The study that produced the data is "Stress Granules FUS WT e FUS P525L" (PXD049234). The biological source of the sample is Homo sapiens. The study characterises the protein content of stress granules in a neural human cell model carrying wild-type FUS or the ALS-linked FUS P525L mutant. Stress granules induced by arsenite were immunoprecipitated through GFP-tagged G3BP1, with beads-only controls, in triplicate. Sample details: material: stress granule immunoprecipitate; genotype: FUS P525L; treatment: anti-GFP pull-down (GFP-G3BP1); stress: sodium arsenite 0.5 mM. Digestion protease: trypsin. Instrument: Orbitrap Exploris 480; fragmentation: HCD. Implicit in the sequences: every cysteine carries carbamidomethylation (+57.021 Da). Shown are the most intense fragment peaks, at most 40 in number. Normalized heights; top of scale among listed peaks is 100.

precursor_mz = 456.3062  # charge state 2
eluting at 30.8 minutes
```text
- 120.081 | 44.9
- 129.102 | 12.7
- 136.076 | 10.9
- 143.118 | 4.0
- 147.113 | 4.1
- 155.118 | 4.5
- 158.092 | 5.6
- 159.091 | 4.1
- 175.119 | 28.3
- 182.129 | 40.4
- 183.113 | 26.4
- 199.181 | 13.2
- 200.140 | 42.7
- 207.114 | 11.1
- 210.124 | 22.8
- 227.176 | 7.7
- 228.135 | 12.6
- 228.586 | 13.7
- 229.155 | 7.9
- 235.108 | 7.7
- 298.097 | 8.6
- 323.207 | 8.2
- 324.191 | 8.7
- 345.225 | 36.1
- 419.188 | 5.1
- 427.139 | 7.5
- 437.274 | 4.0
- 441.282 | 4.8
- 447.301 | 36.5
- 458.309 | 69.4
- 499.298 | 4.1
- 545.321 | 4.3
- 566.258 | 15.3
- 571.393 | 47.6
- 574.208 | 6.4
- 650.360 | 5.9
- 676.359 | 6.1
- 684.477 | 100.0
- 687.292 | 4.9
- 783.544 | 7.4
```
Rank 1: QVLILGLR
How sure: almost certain, 99%
Modifications: none; Precursor error: +1.6 ppm; Bonds covered: 6 of 7; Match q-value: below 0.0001; Organism: Homo sapiens
Assigned peaks:
```text
- 120.081 | 44.9 (?)
- 129.102 | 12.7 (?)
- 136.076 | 10.9 (?)
- 143.118 | 4.0 (?)
- 147.113 | 4.1 (?)
- 155.118 | 4.5 (?)
- 158.092 | 5.6 (y1-NH3)
- 159.091 | 4.1 (?)
- 175.119 | 28.3 (y1)
- 182.129 | 40.4 (?)
- 183.113 | 26.4 (?)
- 199.181 | 13.2 (internal LI-CO)
- 200.140 | 42.7 (a2)
- 207.114 | 11.1 (?)
- 210.124 | 22.8 (b2-H2O)
- 227.176 | 7.7 (internal LI)
- 228.135 | 12.6 (b2)
- 228.586 | 13.7 (?)
- 229.155 | 7.9 (?)
- 235.108 | 7.7 (?)
- 298.097 | 8.6 (?)
- 323.207 | 8.2 (b3-H2O)
- 324.191 | 8.7 (b3-NH3)
- 345.225 | 36.1 (y3)
- 419.188 | 5.1 (?)
- 427.139 | 7.5 (?)
- 437.274 | 4.0 (b4-NH3)
- 441.282 | 4.8 (y4-NH3)
- 447.301 | 36.5 (prec-H2O(2+))
- 458.309 | 69.4 (y4)
- 499.298 | 4.1 (?)
- 545.321 | 4.3 (?)
- 566.258 | 15.3 (?)
- 571.393 | 47.6 (y5)
- 574.208 | 6.4 (?)
- 650.360 | 5.9 (?)
- 676.359 | 6.1 (?)
- 684.477 | 100.0 (y6)
- 687.292 | 4.9 (?)
- 783.544 | 7.4 (y7)
```